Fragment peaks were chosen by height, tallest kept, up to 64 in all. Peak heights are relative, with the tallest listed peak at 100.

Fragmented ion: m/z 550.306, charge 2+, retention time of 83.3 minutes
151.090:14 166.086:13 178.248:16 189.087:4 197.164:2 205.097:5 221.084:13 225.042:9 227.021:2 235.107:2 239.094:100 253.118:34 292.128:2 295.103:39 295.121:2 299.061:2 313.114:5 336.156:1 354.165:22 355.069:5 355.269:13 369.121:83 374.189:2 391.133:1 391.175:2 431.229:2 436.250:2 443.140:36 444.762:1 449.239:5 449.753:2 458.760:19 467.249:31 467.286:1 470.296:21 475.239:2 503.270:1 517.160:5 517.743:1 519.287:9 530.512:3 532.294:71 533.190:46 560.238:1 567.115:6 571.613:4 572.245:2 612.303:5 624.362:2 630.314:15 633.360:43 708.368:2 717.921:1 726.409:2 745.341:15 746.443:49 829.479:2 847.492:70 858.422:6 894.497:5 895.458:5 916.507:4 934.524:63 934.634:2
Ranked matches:
1. KILDYLTSF: 0.99
Explained intensity: 46%; Backbone bonds with an ion: 7 of 8; Measured neutral mass: 1098.597 Da; Order not fixed by the main ion series: K1-I2
Annotation:
y1: 166.086
internal TS: 189.087
y2-H2O: 235.107
y2: 253.118
y3-H2O: 336.156
y3: 354.165
b3: 355.269
y4-H2O: 449.239
b8-H2O^2: 458.760
y4: 467.249
b4: 470.296
y5-H2O: 612.303
y5: 630.314
b5: 633.360
y6: 745.341
b6: 746.443
b7-H2O: 829.479
b7: 847.492
y7: 858.422
b8-H2O: 916.507
b8: 934.524

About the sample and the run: In terms of species, the sample is from Homo sapiens. Sample details: material: CD34-enriched hematopoietic progenitor cells from mobilized blood; clinical group: benign (no hematological malignancy); extract: HLA class I peptides (W6/32 immunoaffinity); method: nano-LC-MS/MS, Orbitrap Fusion Lumos, CID, positive. The peptides were not produced by a protease digestion step. Ions fragmented via CID.